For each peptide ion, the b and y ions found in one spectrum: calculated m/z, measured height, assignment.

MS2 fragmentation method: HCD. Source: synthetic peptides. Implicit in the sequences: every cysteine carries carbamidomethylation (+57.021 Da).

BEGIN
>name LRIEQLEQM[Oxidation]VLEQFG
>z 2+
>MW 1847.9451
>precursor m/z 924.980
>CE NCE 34
223.1077;0.38 = y2|270.1924;0.11 = b2|351.1663;0.15 = y3|441.7558;0.14 = b7^2+|505.7851;0.34 = b8^2+|
512.3191;0.27 = b4|579.3028;1.00 = b9^2+|628.8370;0.23 = b10^2+|640.3777;0.29 = b5|685.3790;0.05 = b11^2+|
753.4617;0.43 = b6|882.5043;0.54 = b7|1010.5629;0.51 = b8|1157.5983;0.48 = b9|1256.6667;0.46 = b10|
1369.7509;0.25 = b11|1498.7933;0.28 = b12|1626.8519;0.05 = b13
END

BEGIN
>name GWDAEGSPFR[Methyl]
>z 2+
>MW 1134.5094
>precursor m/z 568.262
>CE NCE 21
189.1346;0.02 = y1|244.1080;0.64 = b2|336.2030;0.01 = y2|359.1350;0.50 = b3|430.1721;0.27 = b4|
433.2558;0.30 = y3|446.7116;0.05 = y8^2+|520.2878;0.17 = y4|539.7513;0.03 = y9^2+|577.3093;1.00 = y5|
616.2361;0.06 = b6|703.2682;0.11 = b7|706.3519;0.58 = y6|777.3890;0.44 = y7|892.4159;0.81 = y8|
947.3893;0.01 = b9
END

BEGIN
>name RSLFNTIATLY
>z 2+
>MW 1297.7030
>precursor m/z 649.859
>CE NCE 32
182.0812;0.27 = y1|295.1652;0.31 = y2|309.6715;0.02 = b5^2+|357.2245;0.04 = b3|360.1954;0.33 = b6^2+|
396.2129;0.03 = y3|416.7374;0.21 = b7^2+|452.2560;0.09 = b8^2+|502.7798;0.12 = b9^2+|504.2929;0.07 = b4|
618.3358;0.20 = b5|719.3835;1.00 = b6|832.4676;0.45 = b7|903.5047;0.57 = b8|1004.5524;0.69 = b9|
1117.6365;0.15 = b10
END

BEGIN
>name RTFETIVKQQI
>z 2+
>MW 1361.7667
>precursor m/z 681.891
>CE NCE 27
132.1019;0.05 = y1|260.1605;0.21 = y2|388.2191;0.15 = y3|516.3140;0.27 = y4|534.2671;0.08 = b4|
552.3140;0.32 = b9^2+|615.3824;0.11 = y5|616.3433;0.68 = b10^2+|635.3148;0.10 = b5|748.3988;0.37 = b6|
847.4672;1.00 = b7|975.5622;0.96 = b8|1103.6207;0.45 = b9
END

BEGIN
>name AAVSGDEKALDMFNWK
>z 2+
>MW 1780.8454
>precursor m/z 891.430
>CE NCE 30
143.0815;0.35 = b2|147.1128;0.35 = y1|242.1499;0.53 = b3|329.1819;0.24 = b4|333.1921;0.82 = y2|
447.2350;0.53 = y3|501.2303;0.18 = b6|594.3035;0.29 = y4|630.2729;0.18 = b7|641.3184;0.12 = y10^2+|
725.3439;0.82 = y5|727.3427;0.24 = y12^2+|758.3679;0.12 = b8|770.8586;1.00 = y13^2+|818.3772;0.06 = b15^2+|
820.3929;0.76 = y14^2+|829.4050;0.41 = b9|840.3709;0.41 = y6|855.9114;0.24 = y15^2+|942.4891;0.29 = b10|
953.4550;0.47 = y7|1024.4921;0.76 = y8|1057.5160;0.59 = b11|1152.5870;0.29 = y9|1188.5565;0.24 = b12|
1281.6296;0.24 = y10|1335.6249;0.12 = b13|1396.6566;0.12 = y11|1449.6678;0.29 = b14|1453.6780;0.24 = y12|
1540.7101;0.35 = y13
END

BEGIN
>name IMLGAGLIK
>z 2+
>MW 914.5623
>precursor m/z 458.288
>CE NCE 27
147.1128;0.02 = y1|245.1318;0.32 = b2|260.1969;0.05 = y2|336.2262;0.02 = y7^2+|358.2159;0.01 = b3|
401.7464;0.02 = y8^2+|430.3024;0.03 = y4|501.3395;0.03 = y5|543.2960;0.02 = b6|558.3610;0.33 = y6|
671.4450;1.00 = y7|802.4855;0.31 = y8
END

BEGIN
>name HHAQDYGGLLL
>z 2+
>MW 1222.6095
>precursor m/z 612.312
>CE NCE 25
132.1019;0.04 = y1|245.1860;0.29 = y2|275.1251;0.02 = b2|405.1699;0.02 = b7^2+|433.6806;0.31 = b8^2+|
474.2208;0.02 = b4|490.2227;0.46 = b9^2+|546.7647;0.18 = b10^2+|589.2477;0.03 = b5|752.3110;0.05 = b6|
809.3325;0.03 = b7|866.3540;0.50 = b8|979.4380;1.00 = b9|1092.5221;0.09 = b10
END

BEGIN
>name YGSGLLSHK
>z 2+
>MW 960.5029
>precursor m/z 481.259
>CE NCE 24
147.1128;0.17 = y1|221.0921;0.71 = b2|284.1717;0.12 = y2|308.1241;0.22 = b3|327.7003;0.03 = y6^2+|
365.1456;0.05 = b4|371.2163;0.45 = y7^2+|399.7271;0.44 = y8^2+|408.2060;0.01 = b8^2+|478.2296;0.12 = b5|
484.2878;0.43 = y4|591.3137;0.04 = b6|597.3719;0.13 = y5|654.3933;0.42 = y6|678.3457;0.01 = b7|
741.4254;0.92 = y7|798.4468;1.00 = y8|815.4046;0.11 = b8
END

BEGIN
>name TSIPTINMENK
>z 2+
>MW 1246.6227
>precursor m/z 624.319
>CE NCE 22
189.0870;0.09 = b2|261.1557;0.02 = y2|302.1711;0.09 = b3|473.7368;0.71 = y8^2+|530.2788;0.20 = y9^2+|
635.2817;0.04 = y5|748.3658;0.02 = y6|849.4135;0.02 = y7|946.4662;1.00 = y8|987.4816;0.01 = b9|
1059.5503;0.03 = y9
END

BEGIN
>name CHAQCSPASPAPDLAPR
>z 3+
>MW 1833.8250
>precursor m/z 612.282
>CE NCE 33
175.1190;0.28 = y1|272.1717;0.46 = y2|298.0968;0.16 = b2|334.6899;0.58 = y6^2+|343.2088;0.09 = y3|
369.1339;0.09 = b3|370.2085;0.05 = y7^2+|372.6313;0.07 = b6^2+|418.7349;0.12 = y8^2+|421.1576;0.06 = b7^2+|
456.2929;0.39 = y4|456.6762;0.05 = b8^2+|462.2509;0.06 = y9^2+|497.1925;0.12 = b4|500.1922;0.08 = b9^2+|
548.7186;0.05 = b10^2+|571.3198;0.17 = y5|584.2371;0.03 = b11^2+|657.2232;0.09 = b5|668.3726;1.00 = y6|
739.4097;0.19 = y7|744.2552;0.36 = b6|836.4625;0.65 = y8|912.3451;0.15 = b8|923.4945;0.15 = y9|
994.5316;0.04 = y10|999.3771;0.09 = b9|1091.5844;0.03 = y11|1167.4670;0.06 = b11
END

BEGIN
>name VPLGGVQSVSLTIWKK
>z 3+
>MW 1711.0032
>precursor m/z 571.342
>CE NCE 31
147.1128;0.44 = y1|197.1284;0.33 = b2|275.2078;0.21 = y2|310.2125;0.05 = b3|338.2130;0.04 = y5^2+|
367.2340;0.04 = b4|394.7551;0.09 = y6^2+|424.2554;0.22 = b5|438.2711;0.16 = y7^2+|461.2871;0.40 = y3|
487.8053;0.05 = y8^2+|523.3239;0.16 = b6|574.3712;0.20 = y4|595.3506;0.10 = y10^2+|651.3824;0.21 = b7|
673.3956;0.09 = y12^2+|675.4188;0.47 = y5|701.9062;0.68 = y13^2+|738.4145;0.26 = b8|758.4483;0.42 = y14^2+|
788.5029;0.22 = y6|806.9747;0.38 = y15^2+|837.4828;0.05 = b9|875.5349;1.00 = y7|924.5149;0.09 = b10|
974.6033;0.14 = y8|1061.6354;0.21 = y9|1189.6940;0.06 = y10
END

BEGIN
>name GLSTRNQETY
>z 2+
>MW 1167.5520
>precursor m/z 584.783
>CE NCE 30
171.1128;0.38 = b2|182.0812;0.75 = y1|258.1448;0.08 = b3|283.1288;0.79 = y2|315.1719;1.00 = b6^2+|
379.2012;0.04 = b7^2+|443.7225;0.08 = b8^2+|494.2463;0.11 = b9^2+|515.2936;0.13 = b5|629.3365;0.15 = b6|
757.3951;0.32 = b7|810.3741;0.06 = y6|886.4377;0.95 = b8|911.4218;0.13 = y7|987.4854;0.35 = b9|
998.4537;0.60 = y8
END

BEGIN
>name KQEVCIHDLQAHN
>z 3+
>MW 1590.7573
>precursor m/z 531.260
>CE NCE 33
133.0608;1.00 = y1|243.1396;0.09 = b4^2+|257.1608;0.12 = b2|270.1197;0.62 = y2|341.1568;0.25 = y3|
386.2034;0.09 = b3|417.6963;0.34 = y7^2+|448.2263;0.19 = b7^2+|469.2154;0.12 = y4|485.2718;0.12 = b4|
505.7398;0.37 = b8^2+|554.2537;0.28 = y9^2+|562.2819;0.28 = b9^2+|582.2994;0.25 = y5|603.7878;0.25 = y10^2+|
626.3112;0.34 = b10^2+|645.3025;0.16 = b5|661.8297;0.37 = b11^2+|668.3091;0.41 = y11^2+|697.3264;0.41 = y6|
732.3384;0.28 = y12^2+|758.3865;0.19 = b6|834.3853;0.31 = y7|947.4694;0.06 = y8|1107.5000;0.06 = y9
END